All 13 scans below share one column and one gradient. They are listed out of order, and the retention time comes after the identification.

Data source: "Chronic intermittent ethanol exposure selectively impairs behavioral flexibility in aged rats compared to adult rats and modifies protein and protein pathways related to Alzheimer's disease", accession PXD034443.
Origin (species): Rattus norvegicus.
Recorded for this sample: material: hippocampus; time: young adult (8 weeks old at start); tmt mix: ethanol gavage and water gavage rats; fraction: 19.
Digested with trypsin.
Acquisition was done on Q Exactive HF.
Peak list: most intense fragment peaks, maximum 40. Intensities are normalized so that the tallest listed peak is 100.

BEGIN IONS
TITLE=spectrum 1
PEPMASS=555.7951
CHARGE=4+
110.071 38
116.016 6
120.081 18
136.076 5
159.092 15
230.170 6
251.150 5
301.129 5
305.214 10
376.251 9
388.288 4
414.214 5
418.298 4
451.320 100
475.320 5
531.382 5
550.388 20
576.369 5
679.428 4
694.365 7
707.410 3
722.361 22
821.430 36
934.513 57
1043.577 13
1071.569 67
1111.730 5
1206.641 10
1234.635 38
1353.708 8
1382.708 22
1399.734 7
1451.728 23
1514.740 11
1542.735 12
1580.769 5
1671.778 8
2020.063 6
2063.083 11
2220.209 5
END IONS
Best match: (tmtpro)-AC(cam)WVLHYFC(cam)EVK(tmtpro) (very strong, 99%)
Fragment assignments: 451.320 (y1), 550.388 (y2), 679.428 (y3), 1399.734 (y8), 376.251 (b1), 722.361 (b3), 821.430 (b4), 934.513 (b5), 1071.569 (b6), 1234.635 (b7), 1382.708 (y8-NH3), 694.365 (a3), 1043.577 (a6), 1206.641 (a7), 251.150 (internal LH), 301.129 (internal HY), 414.214 (internal LHY), 110.071 (immonium H), 120.081 (immonium F), 136.076 (immonium Y), 159.092 (immonium W), 305.214 (whole tag)
RT (min): 84.7

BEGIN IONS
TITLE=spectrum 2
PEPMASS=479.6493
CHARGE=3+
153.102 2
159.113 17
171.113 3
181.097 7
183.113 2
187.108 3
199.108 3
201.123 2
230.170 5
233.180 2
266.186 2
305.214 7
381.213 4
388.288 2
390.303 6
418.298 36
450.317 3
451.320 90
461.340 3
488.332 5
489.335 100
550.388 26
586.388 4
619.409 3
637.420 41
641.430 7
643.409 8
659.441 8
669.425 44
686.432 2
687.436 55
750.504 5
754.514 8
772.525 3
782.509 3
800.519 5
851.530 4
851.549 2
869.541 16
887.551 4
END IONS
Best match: (tmtpro)-LAPTLSVK(tmtpro) (very strong, 99%)
Fragment assignments: 451.320 (y1), 550.388 (y2), 637.420 (y3), 750.504 (y4), 851.549 (y5), 418.298 (b1), 489.335 (b2), 586.388 (b3), 687.436 (b4), 800.519 (b5), 887.551 (b6), 619.409 (y3-H2O), 669.425 (b4-H2O), 782.509 (b5-H2O), 869.541 (b6-H2O), 390.303 (a1), 461.340 (a2), 659.441 (a4), 772.525 (a5), 159.113 (internal SV-CO), 171.113 (internal PT-CO), 181.097 (internal PT-H2O), 183.113 (internal LS-H2O), 187.108 (internal SV), 199.108 (internal PT), 201.123 (internal LS), 305.214 (whole tag)
RT (min): 66.7

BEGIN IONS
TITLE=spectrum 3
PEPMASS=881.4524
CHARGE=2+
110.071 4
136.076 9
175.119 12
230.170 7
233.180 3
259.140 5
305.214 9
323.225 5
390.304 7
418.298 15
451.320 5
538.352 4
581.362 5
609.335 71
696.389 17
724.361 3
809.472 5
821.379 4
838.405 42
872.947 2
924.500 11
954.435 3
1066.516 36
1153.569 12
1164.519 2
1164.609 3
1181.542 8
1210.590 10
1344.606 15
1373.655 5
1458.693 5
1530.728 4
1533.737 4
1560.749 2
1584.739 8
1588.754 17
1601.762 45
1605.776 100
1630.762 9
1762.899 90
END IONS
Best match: (tmtpro)-LYDLDNDGYITR (very strong, 99%)
Fragment assignments: 175.119 (y1), 609.335 (y5), 724.361 (y6), 838.405 (y7), 1066.516 (y9), 1181.542 (y10), 1344.606 (y11), 418.298 (b1), 581.362 (b2), 696.389 (b3), 809.472 (b4), 924.500 (b5), 1153.569 (b7), 1210.590 (b8), 1373.655 (b9), 259.140 (y2-NH3), 821.379 (y7-NH3), 1164.519 (y10-NH3), 390.304 (a1), 872.947 (precursor-NH3++), 136.076 (immonium Y), 305.214 (whole tag)
RT (min): 71.2

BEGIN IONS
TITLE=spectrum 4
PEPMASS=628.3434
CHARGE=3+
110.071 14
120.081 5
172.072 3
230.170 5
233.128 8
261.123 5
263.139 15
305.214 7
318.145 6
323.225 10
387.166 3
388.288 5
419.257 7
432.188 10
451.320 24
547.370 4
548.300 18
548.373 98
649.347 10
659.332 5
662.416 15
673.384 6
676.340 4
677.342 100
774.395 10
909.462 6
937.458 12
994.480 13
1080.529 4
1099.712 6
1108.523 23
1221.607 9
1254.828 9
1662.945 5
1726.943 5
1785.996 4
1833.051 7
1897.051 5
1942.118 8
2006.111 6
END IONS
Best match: (tmtpro)-NEEPYGNLNPK(tmtpro) (very strong, 99%)
Fragment assignments: 451.320 (y1), 548.373 (y2), 662.416 (y3), 419.257 (b1), 548.300 (b2), 677.342 (b3), 774.395 (b4), 937.458 (b5), 994.480 (b6), 1108.523 (b7), 1221.607 (b8), 659.332 (b3-H2O), 649.347 (a3), 909.462 (a5), 1080.529 (a7), 172.072 (internal GN), 233.128 (internal PY-CO), 261.123 (internal PY), 318.145 (internal PYG), 432.188 (internal PYGN), 305.214 (whole tag)
RT (min): 49.7

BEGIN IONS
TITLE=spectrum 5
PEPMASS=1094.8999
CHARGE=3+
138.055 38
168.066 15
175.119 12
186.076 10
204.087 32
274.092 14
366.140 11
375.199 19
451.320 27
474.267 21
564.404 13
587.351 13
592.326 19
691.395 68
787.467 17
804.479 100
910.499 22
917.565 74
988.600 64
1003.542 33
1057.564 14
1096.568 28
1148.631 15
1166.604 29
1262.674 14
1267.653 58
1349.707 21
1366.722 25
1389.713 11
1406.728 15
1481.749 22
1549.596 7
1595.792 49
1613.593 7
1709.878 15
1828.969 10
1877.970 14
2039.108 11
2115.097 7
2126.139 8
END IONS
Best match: (tmtpro)-GTEVILAC(cam)NSGPALNDVTYSESLIVAER (very strong, 99%)
Fragment assignments: 175.119 (y1), 375.199 (y3), 474.267 (y4), 587.351 (y5), 787.467 (y7), 1003.542 (y9), 1166.604 (y10), 1267.653 (y11), 1366.722 (y12), 1481.749 (y13), 1595.792 (y14), 592.326 (b3), 691.395 (b4), 804.479 (b5), 917.565 (b6), 988.600 (b7), 1148.631 (b8), 1262.674 (b9), 1349.707 (b10), 1406.728 (b11), 1389.713 (b11-NH3)
RT (min): 92.2

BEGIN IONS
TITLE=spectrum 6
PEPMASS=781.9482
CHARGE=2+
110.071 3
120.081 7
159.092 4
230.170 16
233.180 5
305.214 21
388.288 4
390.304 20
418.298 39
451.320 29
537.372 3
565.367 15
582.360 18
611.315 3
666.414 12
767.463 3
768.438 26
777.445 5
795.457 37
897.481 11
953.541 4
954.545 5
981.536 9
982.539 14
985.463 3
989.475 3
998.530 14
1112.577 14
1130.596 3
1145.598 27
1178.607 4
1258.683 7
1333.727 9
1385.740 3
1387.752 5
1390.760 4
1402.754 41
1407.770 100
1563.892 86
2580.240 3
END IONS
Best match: (tmtpro)-IFTEWMK(tmtpro) (very strong, 99%)
Fragment assignments: 451.320 (y1), 582.360 (y2), 768.438 (y3), 897.481 (y4), 998.530 (y5), 1145.598 (y6), 418.298 (b1), 565.367 (b2), 666.414 (b3), 795.457 (b4), 981.536 (b5), 1112.577 (b6), 777.445 (b4-H2O), 390.304 (a1), 537.372 (a2), 767.463 (a4), 953.541 (a5), 120.081 (immonium F), 159.092 (immonium W), 305.214 (whole tag)
RT (min): 87.0

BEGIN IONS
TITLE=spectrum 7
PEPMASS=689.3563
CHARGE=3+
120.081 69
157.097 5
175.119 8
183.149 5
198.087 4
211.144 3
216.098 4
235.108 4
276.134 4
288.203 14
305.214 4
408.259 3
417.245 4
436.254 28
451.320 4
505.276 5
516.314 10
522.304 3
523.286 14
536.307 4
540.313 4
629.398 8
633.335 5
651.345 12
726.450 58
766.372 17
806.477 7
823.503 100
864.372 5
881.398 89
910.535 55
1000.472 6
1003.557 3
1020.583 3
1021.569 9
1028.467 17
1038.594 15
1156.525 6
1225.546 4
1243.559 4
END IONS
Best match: (tmtpro)-MSQDDFQSPPIVELR (very strong, 99%)
Fragment assignments: 175.119 (y1), 288.203 (y2), 417.245 (y3), 516.314 (y4), 629.398 (y5), 726.450 (y6), 823.503 (y7), 910.535 (y8), 1038.594 (y9), 436.254 (b1), 523.286 (b2), 651.345 (b3), 766.372 (b4), 881.398 (b5), 1028.467 (b6), 1156.525 (b7), 1243.559 (b8), 806.477 (y7-NH3), 1020.583 (y9-H2O), 1021.569 (y9-NH3), 505.276 (b2-H2O), 633.335 (b3-H2O), 864.372 (b5-NH3), 1225.546 (b8-H2O), 408.259 (a1), 1000.472 (a6), 183.149 (internal PI-CO), 198.087 (internal SQ-H2O), 211.144 (internal PI), 216.098 (internal SQ), 276.134 (internal FQ), 536.307 (internal PPIVE), 120.081 (immonium F), 305.214 (whole tag)
RT (min): 78.0

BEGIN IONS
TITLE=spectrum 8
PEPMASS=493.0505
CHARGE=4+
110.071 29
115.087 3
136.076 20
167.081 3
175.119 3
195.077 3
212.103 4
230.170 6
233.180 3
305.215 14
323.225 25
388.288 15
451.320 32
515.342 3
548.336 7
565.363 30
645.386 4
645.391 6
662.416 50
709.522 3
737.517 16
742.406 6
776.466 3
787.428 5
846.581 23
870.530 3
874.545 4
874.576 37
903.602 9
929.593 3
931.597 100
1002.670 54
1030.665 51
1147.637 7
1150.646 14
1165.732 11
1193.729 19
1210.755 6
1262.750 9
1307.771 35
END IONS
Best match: (tmtpro)-K(tmtpro)HGVYNPNK(tmtpro) (very strong, 99%)
Fragment assignments: 451.320 (y1), 565.363 (y2), 662.416 (y3), 776.466 (y4), 737.517 (b1), 874.576 (b2), 931.597 (b3), 1030.665 (b4), 1193.729 (b5), 1307.771 (b6), 548.336 (y2-NH3), 645.391 (y3-NH3), 645.386 (b6-H2O++), 709.522 (a1), 846.581 (a2), 903.602 (a3), 1002.670 (a4), 1165.732 (a5), 212.103 (internal NP), 110.071 (immonium H), 136.076 (immonium Y), 305.215 (whole tag)
RT (min): 28.7

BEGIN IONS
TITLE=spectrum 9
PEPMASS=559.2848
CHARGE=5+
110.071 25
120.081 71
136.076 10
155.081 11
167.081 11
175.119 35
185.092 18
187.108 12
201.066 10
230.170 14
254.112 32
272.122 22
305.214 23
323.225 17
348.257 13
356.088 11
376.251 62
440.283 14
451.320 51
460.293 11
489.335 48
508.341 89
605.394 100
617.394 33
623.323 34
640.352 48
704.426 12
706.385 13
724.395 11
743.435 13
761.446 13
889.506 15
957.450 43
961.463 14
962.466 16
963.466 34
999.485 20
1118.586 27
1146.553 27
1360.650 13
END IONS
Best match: (tmtpro)-ALQSGQC(cam)AGAALDVFTEEPPRDR (very strong, 99%)
Fragment assignments: 175.119 (y1), 640.352 (y5), 999.485 (y8), 1146.553 (y9), 1360.650 (y11), 376.251 (b1), 489.335 (b2), 617.394 (b3), 704.426 (b4), 761.446 (b5), 889.506 (b6), 743.435 (b5-H2O), 348.257 (a1), 120.081 (immonium F), 305.214 (whole tag)
RT (min): 67.3

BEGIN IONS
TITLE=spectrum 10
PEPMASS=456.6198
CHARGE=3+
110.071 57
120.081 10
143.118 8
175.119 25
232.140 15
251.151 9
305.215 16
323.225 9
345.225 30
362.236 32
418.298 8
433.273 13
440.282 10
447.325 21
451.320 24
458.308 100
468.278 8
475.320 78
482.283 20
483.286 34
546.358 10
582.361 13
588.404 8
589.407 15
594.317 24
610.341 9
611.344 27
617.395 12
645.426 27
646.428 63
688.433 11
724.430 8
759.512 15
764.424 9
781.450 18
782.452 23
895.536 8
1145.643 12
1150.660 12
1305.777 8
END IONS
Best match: (tmtpro)-GLLGLQHLGR (very strong, 99%)
Fragment assignments: 175.119 (y1), 232.140 (y2), 345.225 (y3), 482.283 (y4), 610.341 (y5), 362.236 (b1), 475.320 (b2), 588.404 (b3), 645.426 (b4), 447.325 (a2), 110.071 (immonium H), 305.215 (whole tag)
RT (min): 56.1

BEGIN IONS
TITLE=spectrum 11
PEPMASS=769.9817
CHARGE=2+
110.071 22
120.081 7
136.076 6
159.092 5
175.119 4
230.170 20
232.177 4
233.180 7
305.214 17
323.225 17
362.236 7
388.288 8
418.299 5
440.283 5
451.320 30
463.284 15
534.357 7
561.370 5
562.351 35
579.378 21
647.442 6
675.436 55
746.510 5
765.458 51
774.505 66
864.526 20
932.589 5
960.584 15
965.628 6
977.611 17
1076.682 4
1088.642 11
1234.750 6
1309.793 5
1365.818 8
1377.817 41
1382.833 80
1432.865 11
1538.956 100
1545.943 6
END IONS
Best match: (tmtpro)-GTVLVWQK(tmtpro) (very strong, 99%)
Fragment assignments: 451.320 (y1), 579.378 (y2), 765.458 (y3), 864.526 (y4), 977.611 (y5), 1076.682 (y6), 362.236 (b1), 463.284 (b2), 562.351 (b3), 675.436 (b4), 774.505 (b5), 960.584 (b6), 1088.642 (b7), 561.370 (y2-H2O), 534.357 (a3), 647.442 (a4), 746.510 (a5), 932.589 (a6), 1538.956 (precursor), 159.092 (immonium W), 305.214 (whole tag)
RT (min): 69.4

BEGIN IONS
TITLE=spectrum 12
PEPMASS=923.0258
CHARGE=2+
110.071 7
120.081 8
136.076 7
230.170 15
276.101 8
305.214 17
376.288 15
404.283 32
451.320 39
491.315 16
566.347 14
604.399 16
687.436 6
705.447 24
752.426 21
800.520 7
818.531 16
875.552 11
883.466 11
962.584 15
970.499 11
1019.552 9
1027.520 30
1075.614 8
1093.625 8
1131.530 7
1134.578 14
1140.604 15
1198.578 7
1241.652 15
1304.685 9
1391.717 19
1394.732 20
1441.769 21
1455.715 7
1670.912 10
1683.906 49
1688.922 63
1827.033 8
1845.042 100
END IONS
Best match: (tmtpro)-VSLTLGSMWDK(tmtpro) (very strong, 99%)
Fragment assignments: 451.320 (y1), 566.347 (y2), 752.426 (y3), 883.466 (y4), 970.499 (y5), 1027.520 (y6), 1140.604 (y7), 1241.652 (y8), 1441.769 (y10), 404.283 (b1), 491.315 (b2), 604.399 (b3), 705.447 (b4), 818.531 (b5), 875.552 (b6), 962.584 (b7), 1093.625 (b8), 1394.732 (b10), 687.436 (b4-H2O), 800.520 (b5-H2O), 1075.614 (b8-H2O), 376.288 (a1), 1845.042 (precursor), 276.101 (internal GSM), 305.214 (whole tag)
RT (min): 87.7

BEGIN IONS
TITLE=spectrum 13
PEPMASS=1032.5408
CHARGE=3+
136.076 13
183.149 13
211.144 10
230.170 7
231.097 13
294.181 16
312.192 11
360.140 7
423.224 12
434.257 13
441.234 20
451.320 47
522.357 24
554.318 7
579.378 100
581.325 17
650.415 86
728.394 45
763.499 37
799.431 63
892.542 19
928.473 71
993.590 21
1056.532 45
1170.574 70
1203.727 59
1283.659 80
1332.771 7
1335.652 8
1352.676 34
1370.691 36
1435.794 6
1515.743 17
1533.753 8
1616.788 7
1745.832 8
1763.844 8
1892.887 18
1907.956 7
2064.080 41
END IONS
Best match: (tmtpro)-EFFAEQNLSYTEEPLTEIAGAK(tmtpro) (very strong, 99%)
Fragment assignments: 451.320 (y1), 522.357 (y2), 579.378 (y3), 650.415 (y4), 763.499 (y5), 892.542 (y6), 993.590 (y7), 1203.727 (y9), 1332.771 (y10), 434.257 (b1), 581.325 (b2), 728.394 (b3), 799.431 (b4), 928.473 (b5), 1056.532 (b6), 1170.574 (b7), 1283.659 (b8), 1370.691 (b9), 1533.753 (b10), 1763.844 (b12), 1892.887 (b13), 1352.676 (b9-H2O), 1515.743 (b10-H2O), 1616.788 (b11-H2O), 1745.832 (b12-H2O), 183.149 (internal PL-CO), 211.144 (internal PL), 231.097 (internal TE), 294.181 (internal PLT-H2O), 312.192 (internal PLT), 360.140 (internal TEE), 441.234 (internal EPLT), 554.318 (internal PLTEI), 136.076 (immonium Y)
RT (min): 93.6